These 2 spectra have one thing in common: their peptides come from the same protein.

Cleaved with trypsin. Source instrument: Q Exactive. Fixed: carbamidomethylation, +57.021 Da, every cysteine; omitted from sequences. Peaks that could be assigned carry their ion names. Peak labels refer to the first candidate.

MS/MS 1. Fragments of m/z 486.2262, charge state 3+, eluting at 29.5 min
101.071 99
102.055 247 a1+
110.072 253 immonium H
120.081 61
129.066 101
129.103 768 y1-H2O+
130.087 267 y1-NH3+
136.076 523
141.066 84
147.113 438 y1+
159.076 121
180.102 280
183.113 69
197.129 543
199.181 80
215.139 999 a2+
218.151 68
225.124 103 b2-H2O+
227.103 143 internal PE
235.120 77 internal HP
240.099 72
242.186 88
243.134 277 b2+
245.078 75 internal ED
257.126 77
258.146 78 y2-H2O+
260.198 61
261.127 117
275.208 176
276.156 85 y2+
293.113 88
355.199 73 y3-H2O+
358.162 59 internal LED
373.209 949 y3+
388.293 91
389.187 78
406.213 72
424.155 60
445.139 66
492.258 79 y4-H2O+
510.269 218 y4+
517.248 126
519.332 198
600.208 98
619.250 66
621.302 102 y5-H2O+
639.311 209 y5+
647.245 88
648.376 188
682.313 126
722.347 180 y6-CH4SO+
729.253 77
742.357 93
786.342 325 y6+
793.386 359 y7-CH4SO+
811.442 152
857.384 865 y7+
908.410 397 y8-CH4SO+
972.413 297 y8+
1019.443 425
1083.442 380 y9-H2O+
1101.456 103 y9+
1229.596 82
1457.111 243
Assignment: ELLEDAM(ox)EHPEK
Estimated confidence: 0.99
Probably mixed in: LM(ox)QQQYEMLKK (3+), giving b2+ 261.127, y2+ 275.208, y3+ 388.293, b3+ 389.187, b4+ 517.248, y4+ 519.332, y5+ 648.376, y6+ 811.442

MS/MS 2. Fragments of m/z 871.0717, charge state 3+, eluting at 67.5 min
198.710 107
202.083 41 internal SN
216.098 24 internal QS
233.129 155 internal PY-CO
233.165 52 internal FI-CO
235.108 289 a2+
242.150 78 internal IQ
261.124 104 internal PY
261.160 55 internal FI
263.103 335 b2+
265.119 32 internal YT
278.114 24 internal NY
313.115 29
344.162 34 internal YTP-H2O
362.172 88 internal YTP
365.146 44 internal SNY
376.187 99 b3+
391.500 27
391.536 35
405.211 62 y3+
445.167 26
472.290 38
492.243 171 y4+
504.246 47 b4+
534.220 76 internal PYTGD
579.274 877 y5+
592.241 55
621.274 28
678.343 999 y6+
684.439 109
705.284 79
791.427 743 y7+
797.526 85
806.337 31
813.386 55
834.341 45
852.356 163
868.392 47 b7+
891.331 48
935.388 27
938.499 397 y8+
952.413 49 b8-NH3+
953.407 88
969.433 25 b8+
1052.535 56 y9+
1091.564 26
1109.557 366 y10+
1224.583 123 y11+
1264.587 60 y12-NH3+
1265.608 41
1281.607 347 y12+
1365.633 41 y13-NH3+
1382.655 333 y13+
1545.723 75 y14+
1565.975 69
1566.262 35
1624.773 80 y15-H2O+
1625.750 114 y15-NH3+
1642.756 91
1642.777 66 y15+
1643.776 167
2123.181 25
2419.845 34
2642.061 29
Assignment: DFIQSNYTPYTGDGNFLVSSTER
Estimated confidence: 0.99

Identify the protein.
Formate acetyltransferase (pflB, A0AAE6IX37, Treponema phagedenis).

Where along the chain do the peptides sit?
DFIQSNYTPYTGDGNFLVSSTER (24-46), ELLEDAMEHPEK (700-711).

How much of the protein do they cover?
Sequence coverage is 5% (35 of 746 residues).